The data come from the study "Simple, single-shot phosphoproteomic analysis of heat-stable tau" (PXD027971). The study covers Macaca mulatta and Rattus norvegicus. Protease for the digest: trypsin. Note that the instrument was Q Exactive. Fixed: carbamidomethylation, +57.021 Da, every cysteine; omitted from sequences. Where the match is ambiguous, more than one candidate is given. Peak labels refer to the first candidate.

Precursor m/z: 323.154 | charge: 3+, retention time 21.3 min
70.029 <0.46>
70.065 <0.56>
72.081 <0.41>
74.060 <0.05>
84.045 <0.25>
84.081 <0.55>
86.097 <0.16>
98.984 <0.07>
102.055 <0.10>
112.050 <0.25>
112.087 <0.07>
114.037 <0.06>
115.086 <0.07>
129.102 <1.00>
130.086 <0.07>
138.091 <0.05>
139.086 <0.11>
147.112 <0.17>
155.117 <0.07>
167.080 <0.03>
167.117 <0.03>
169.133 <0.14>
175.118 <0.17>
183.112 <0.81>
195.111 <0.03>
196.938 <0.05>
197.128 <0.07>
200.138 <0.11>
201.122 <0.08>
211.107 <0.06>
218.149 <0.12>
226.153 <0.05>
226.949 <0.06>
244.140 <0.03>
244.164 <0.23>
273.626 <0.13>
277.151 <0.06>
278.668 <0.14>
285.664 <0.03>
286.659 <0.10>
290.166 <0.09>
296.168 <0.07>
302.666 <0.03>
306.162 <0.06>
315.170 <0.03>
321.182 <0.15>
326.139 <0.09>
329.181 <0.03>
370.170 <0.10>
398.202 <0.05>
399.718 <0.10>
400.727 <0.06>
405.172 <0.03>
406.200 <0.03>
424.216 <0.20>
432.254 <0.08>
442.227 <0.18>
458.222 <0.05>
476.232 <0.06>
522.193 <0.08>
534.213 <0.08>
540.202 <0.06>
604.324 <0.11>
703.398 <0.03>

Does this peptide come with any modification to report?
Yes, list phosphorylation on S1.

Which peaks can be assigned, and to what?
{"147.112": "y1", "74.060": "y1++", "218.149": "y2", "476.232": "y4", "604.324": "y5", "302.666": "y5++", "703.398": "y6", "400.727": "y7++", "129.102": "y1-H2O", "130.086": "y1-NH3", "200.138": "y2-H2O", "201.122": "y2-NH3", "329.181": "y3-H2O", "458.222": "y4-H2O", "167.080": "b2-H3PO4", "70.065": "imm(P)", "72.081": "imm(V)", "84.045": "imm(E-H2O)", "84.081": "imm(K-NH3)", "102.055": "imm(E)"}

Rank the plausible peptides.
S[Phospho]PVKEEAK
Assignment confidence: high

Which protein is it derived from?
Neurofilament heavy polypeptide (Nefh, P16884, Rattus norvegicus), residues 508 to 515; number of other genes with the same peptide: 2.

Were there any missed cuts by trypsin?
It contains 1, located after K4.